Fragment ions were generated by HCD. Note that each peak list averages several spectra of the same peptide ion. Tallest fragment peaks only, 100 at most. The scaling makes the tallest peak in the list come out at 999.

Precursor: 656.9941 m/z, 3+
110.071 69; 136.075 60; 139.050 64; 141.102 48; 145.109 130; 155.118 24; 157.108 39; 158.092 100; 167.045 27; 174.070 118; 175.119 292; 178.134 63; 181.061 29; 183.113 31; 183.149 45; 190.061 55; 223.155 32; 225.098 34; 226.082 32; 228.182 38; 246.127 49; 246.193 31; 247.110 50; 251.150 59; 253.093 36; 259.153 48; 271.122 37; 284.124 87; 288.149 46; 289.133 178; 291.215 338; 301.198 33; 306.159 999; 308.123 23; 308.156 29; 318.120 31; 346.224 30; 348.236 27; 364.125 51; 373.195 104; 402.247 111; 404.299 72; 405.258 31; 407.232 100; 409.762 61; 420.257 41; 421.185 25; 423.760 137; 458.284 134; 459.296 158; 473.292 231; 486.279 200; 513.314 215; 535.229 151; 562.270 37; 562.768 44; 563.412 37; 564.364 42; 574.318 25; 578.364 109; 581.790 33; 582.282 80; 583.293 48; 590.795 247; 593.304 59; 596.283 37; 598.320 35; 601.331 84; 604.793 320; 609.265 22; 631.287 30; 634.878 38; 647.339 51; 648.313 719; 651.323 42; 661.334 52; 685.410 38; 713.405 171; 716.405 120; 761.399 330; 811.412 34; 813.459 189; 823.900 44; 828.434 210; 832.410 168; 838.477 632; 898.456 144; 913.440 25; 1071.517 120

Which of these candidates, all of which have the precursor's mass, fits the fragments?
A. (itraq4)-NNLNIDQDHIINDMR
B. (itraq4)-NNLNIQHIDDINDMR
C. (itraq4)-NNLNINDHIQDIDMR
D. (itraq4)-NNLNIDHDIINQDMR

A fits best. Number of matched b and y ions: 16 for A, 11 for B, 8 for C and 9 for D.

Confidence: very high
What each peak is: imm(H) 110.071; cleaved tag 145.109; y1-H2O+ 157.108; y1-NH3+ 158.092; y1+ 175.119; int(HI-CO) 223.155; int(DH-CO) 225.098; int(HI) 251.150; int(DH) 253.093; b1+ 259.153; y2-H2O+ 288.149; y2-NH3+ 289.133; y2+ 306.159; b2+ 373.195; y3+ 421.185; a3+ 458.284; b3+ 486.279; y4+ 535.229; y9-H2O++ 562.270; y9-H2O++ 13C 562.768; b4-NH3+ 583.293; b9-NH3++ 596.283; b9++ 604.793; y5-NH3+ 631.287; y5+ 648.313; precursor-NH3+++ 651.323; b10++ 661.334; a5+ 685.410; b5+ 713.405; y6+ 761.399; b6-NH3+ 811.412; b13-NH3++ 823.900; b6+ 828.434; b13++ 832.410; y7+ 898.456; b8+ 1071.517